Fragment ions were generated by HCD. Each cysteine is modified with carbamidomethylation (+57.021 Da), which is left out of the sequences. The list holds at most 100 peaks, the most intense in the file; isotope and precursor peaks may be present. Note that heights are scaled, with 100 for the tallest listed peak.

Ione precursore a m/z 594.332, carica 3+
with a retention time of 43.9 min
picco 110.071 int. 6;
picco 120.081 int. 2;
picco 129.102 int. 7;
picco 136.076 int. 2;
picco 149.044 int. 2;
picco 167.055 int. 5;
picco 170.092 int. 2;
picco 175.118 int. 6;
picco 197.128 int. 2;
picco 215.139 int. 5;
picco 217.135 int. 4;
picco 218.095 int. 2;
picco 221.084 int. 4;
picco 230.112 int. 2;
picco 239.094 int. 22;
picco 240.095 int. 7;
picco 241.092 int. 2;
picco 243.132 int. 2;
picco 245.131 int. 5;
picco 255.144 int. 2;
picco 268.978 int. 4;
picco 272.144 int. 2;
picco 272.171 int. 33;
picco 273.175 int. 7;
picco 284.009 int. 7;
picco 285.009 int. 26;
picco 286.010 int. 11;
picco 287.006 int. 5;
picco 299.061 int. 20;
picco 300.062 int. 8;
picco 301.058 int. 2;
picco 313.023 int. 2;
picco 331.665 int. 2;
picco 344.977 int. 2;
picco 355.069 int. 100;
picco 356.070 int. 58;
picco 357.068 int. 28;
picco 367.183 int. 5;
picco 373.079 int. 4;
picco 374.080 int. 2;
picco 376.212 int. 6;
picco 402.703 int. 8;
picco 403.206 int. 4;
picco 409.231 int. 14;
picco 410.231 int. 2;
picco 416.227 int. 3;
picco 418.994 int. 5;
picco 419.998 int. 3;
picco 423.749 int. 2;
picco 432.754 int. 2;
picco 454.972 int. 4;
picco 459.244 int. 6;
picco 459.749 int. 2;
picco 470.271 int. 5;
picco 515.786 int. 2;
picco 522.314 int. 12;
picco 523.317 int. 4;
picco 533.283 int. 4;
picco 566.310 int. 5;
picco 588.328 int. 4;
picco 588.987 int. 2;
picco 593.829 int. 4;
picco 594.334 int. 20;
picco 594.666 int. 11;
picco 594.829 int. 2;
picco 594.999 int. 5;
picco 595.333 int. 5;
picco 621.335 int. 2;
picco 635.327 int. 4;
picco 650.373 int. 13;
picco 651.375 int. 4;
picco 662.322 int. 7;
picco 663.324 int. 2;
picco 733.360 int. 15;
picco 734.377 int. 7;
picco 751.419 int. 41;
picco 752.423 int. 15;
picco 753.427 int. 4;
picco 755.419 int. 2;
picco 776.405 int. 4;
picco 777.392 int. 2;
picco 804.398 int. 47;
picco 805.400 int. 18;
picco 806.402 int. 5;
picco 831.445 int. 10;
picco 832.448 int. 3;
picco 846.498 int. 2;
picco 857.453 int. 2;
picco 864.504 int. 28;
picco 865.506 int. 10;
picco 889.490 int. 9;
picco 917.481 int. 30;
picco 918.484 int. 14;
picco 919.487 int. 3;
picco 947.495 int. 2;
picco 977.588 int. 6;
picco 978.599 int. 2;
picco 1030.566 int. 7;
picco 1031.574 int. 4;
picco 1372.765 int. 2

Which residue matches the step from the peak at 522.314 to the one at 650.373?
The spacing comes out at 128.059. That corresponds to glutamine (Q), residue mass 128.059.

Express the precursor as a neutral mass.
Applying (m/z − 1.00728) × 3 yields 1779.974 Da.

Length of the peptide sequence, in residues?
Peptide length = 15 residues.

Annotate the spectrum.
175.12: y1 +R
272.17: y2 +P
409.23: y3 +H
522.31: y4 +L
650.37: y5 +Q
751.42: y6 +T
376.21: y6++
864.50: y7 +L
432.75: y7++
977.59: y8 +I
533.28: b4
662.32: b5 +E
331.67: b5++
733.36: b6 +A
367.18: b6++
804.40: b7 +A
402.70: b7++
917.48: b8 +I
459.24: b8++
1030.57: b9 +L
515.79: b9++
566.31: b10++ +T
1372.77: b12 +QL
755.42: b13++ +H
255.14: y2-NH3
846.50: y7-H2O
423.75: y7-H2O++
621.34: b11-H2O++
776.41: a7
889.49: a8
588.33: precursor-H2O+++
594.33: precursor+++
197.13: int(LT-H2O)
215.14: int(LT)
230.11: int(QT)
110.07: Imm-H
120.08: Imm-F
273.18: y2 13C
403.21: b7++ 13C
410.23: y3 13C
459.75: b8++ 13C
523.32: y4 13C
594.67: precursor+++ 13C
595.00: precursor+++ 13C2
595.33: precursor+++ 13C3
651.38: y5 13C
663.32: b5 13C
752.42: y6 13C
753.43: y6 13C2
805.40: b7 13C
806.40: b7 13C2
865.51: y7 13C
918.48: b8 13C
919.49: b8 13C2
978.60: y8 13C
1031.57: b9 13C

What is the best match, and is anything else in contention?
RQTFEAAILTQLHPR
Reliability: secure, 99%

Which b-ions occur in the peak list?
b4, b5, b6, b7, b8, b9, b10, b12 and b13.

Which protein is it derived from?
Exosome complex component RRP41 (EXOSC4, Q9NPD3), residues 104 to 118.

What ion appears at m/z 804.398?
At m/z 804.398 the ion is b7, which denotes the first 7 residues (RQTFEAA), charge 1+.